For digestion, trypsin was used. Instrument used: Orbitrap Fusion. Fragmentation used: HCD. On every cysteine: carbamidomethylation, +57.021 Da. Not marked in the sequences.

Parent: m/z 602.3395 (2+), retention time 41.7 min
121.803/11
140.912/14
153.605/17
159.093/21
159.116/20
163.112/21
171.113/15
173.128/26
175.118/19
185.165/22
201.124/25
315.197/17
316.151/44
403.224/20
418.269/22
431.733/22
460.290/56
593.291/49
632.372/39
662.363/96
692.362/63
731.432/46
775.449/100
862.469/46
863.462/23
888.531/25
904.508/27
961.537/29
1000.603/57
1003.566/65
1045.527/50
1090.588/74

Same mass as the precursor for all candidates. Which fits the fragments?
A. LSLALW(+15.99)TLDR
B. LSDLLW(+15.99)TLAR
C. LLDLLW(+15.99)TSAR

Selected: B, LSDLLW(+15.99)TLAR.

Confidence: good
What each peak is:
y6: 775.45
y5: 662.36
y9: 1090.59
y8: 1003.57
y4: 460.29
b3: 316.15
a2: 173.13
y7: 888.53
b2: 201.12
W immonium: 159.09
y1: 175.12